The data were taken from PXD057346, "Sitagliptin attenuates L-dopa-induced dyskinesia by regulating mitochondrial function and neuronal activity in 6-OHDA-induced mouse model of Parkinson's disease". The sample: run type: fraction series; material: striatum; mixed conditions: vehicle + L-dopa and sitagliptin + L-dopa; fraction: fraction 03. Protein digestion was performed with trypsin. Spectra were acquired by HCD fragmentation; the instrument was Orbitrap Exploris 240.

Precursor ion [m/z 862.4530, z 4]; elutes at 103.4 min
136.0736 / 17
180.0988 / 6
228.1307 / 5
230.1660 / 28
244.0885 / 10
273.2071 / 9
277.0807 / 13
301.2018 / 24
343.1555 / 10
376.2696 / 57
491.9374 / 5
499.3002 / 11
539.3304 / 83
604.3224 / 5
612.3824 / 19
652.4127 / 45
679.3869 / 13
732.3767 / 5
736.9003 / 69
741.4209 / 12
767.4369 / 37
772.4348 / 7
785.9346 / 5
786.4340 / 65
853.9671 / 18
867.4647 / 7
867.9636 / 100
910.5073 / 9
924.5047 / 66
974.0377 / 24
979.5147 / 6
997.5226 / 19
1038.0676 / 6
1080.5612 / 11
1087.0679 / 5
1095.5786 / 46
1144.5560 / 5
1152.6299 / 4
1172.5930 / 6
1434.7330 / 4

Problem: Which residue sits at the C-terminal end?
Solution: Lysine, symbol K.

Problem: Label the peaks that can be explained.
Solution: 376.2696 = y1, 539.3304 = y2, 652.4127 = y3, 767.4369 = y4, 997.5226 = y6, 1144.5560 = y7, 301.2018 = b1, 499.3002 = b3, 612.3824 = b4, 741.4209 = b5, 679.3869 = b8^2+, 736.9003 = b9^2+, 786.4340 = b10^2+, 867.9636 = b11^2+, 924.5047 = b12^2+, 974.0377 = b13^2+, 1038.0676 = b14^2+, 1095.5786 = b15^2+, 979.5147 = y6-H2O, 1080.5612 = y7-CH4SO, 1087.0679 = b15-NH3^2+, 273.2071 = a1, 228.1307 = internal-VQ, 244.0885 = internal-QD, 277.0807 = internal-M(+15.99)E, 343.1555 = internal-VQD, 604.3224 = internal-MK(+229.16)D, 732.3767 = internal-QMK(+229.16)D, 136.0736 = imm. Y, 230.1660 = whole tag

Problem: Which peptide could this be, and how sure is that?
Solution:
* (+229.16)-APTIEQMK(+229.16)DVYIVQDLM(+15.99)ETDLYK(+229.16) (prob. 99%)

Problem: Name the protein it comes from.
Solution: Mitogen-activated protein kinase 1 (Mapk1, P63085), residues 90 to 112 (not unique: other genes encoding it, 1).

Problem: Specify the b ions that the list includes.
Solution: b1, b3, b4, b5, b8, b9, b10, b11, b12, b13, b14 and b15.

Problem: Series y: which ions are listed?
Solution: y1, y2, y3, y4, y6 and y7.